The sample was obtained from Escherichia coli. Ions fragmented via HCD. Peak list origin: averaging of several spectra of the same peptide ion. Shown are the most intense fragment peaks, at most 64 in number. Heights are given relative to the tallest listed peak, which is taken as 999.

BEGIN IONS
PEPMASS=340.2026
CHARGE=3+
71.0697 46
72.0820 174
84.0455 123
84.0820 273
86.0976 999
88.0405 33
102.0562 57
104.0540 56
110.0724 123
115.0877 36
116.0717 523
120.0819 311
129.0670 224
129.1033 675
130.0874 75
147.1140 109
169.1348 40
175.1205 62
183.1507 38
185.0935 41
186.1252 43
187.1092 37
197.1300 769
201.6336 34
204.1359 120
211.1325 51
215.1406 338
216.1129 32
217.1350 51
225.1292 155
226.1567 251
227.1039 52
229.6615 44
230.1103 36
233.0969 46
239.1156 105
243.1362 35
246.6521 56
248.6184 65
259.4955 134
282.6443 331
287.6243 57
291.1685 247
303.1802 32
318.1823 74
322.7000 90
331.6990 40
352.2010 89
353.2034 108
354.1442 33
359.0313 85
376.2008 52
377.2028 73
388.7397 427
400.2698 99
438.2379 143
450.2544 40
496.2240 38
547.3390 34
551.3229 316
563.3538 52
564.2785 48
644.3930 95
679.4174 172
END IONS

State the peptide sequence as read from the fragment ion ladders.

In neutral form, the 3+ precursor at m/z 340.2026 has a mass of 1017.586 Da.

y ions, from the C-terminus, starting at water plus a proton (19.018):
y1 147.1140: +128.0962 = K
y2 204.1359: +57.0219 = G
y3 291.1685: +87.0326 = S
y4 438.2379: +147.0694 = F
y5 551.3229: +113.0850 = L/I
y6 679.4174: +128.0945 = K
Spacing between the final y ion and MH+: 339.18 = a stretch of undetermined residues

Together the steps give (339.18 Da)KLFSGK, with each open stretch written as its mass. L is written for L/I.

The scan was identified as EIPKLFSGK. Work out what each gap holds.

EIP weighs 339.179, for the gap of 339.18.
The peptide's calculated mass is 1017.586 Da.

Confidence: very strong, 99%
Fragment assignments: y1 +K at 147.1140, y2 +G at 204.1359, y3 +S at 291.1685, y4 +F at 438.2379, y5 +L at 551.3229, y6 +K at 679.4174, y7²⁺ +P at 388.7397, y7³⁺ at 259.4955, b2 +EI at 243.1362, y1-H2O at 129.1033, y1-NH3 at 130.0874, y2-H2O at 186.1252, y2-NH3 at 187.1092, y6-NH3²⁺ at 331.6990, b5-H2O at 563.3538, a1 at 102.0562, a2 at 215.1406, imm. E-H2O at 84.0455, imm. K-NH3 at 84.0820, imm. L/I at 86.0976, imm. F at 120.0819